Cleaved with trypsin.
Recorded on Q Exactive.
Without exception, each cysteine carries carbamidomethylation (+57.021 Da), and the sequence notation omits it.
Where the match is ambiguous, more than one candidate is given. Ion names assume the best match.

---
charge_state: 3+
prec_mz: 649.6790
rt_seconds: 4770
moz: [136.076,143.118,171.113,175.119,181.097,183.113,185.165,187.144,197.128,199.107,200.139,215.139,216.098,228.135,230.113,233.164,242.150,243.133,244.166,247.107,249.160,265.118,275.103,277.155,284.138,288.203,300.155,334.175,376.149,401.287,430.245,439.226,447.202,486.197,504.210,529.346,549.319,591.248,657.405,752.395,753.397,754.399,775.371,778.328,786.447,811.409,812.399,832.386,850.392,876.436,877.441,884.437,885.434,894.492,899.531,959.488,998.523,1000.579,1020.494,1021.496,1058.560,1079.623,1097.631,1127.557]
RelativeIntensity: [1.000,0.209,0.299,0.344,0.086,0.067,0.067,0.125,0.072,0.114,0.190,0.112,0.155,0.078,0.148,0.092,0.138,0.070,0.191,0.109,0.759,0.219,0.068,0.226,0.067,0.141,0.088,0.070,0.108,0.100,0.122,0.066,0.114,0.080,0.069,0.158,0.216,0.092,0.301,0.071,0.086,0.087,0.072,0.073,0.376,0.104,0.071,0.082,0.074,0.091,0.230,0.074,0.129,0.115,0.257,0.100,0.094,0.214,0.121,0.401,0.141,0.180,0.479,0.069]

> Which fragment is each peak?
{"y1": 175.119, "y2": 288.203, "y3": 401.287, "y4": 529.346, "y5": 657.405, "y6": 786.447, "y7": 899.531, "y8": 1000.579, "y9": 1097.631, "y9^2": 549.319, "b7": 850.392, "y9-H2O": 1079.623, "b2-H2O": 275.103, "b3-H2O": 376.149, "b4-H2O": 504.210, "b7-H2O": 832.386, "a2": 265.118, "internal PT-CO": 171.113, "internal PT-H2O": 181.097, "internal TL-CO": 187.144, "internal TL-H2O": 197.128, "internal PT": 199.107, "internal TL": 215.139, "internal QS": 216.098, "internal TQ": 230.113, "internal QL": 242.150, "internal LE": 243.133, "Imm-Y": 136.076}

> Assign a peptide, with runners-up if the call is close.
EYTQSQLPTLEQQLLR
Reliability: confident

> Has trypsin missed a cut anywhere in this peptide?
Missed cleavages: none.

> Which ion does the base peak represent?
The ion at m/z 136.076 is Imm-Y, corresponding to the immonium ion of tyrosine.